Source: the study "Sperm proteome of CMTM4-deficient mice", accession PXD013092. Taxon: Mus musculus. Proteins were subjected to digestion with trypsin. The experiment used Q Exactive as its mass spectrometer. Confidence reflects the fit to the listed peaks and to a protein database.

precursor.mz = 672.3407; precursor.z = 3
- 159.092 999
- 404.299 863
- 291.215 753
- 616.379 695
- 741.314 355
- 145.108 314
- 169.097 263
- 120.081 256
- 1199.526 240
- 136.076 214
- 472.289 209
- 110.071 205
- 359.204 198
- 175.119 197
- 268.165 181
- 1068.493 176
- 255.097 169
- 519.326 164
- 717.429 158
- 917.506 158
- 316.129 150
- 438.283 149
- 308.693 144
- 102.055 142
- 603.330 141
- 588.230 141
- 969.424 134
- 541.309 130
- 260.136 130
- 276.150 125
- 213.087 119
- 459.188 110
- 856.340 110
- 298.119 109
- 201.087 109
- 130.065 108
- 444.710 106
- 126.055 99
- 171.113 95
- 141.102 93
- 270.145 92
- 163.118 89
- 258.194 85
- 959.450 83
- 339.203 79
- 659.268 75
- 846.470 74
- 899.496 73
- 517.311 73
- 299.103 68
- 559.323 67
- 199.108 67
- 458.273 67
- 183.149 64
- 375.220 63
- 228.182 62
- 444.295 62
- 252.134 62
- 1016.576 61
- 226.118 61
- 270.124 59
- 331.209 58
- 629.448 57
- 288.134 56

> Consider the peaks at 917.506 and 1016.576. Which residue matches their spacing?
Measured gap 99.070 versus residue mass 99.068: a match to valine (V).

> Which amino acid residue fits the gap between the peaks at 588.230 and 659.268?
Peak-to-peak difference 71.038; matches alanine (A), residue mass 71.037.

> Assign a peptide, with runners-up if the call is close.
[+42.0106]-TEWEAATPAVAETPDIK[+144.1021], probability 99%

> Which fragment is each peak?
159.092,immonium W
404.299,y2
291.215,y1
616.379,y4
145.108,whole tag
169.097,internal PA
268.165,internal PAV
255.097,b2-H2O
519.326,y3
717.429,y5
917.506,y7
316.129,internal EW
308.693,y4 2+
102.055,immonium E
588.230,b4
213.087,internal PD
459.188,b3
298.119,internal EW-H2O
201.087,internal EA
171.113,internal AV
141.102,internal PA-CO
270.145,internal ATP
339.203,internal PAVA
659.268,b5
846.470,y6
899.496,y7-H2O
199.108,internal TP
252.134,internal ATP-H2O
1016.576,y8
288.134,internal EW-CO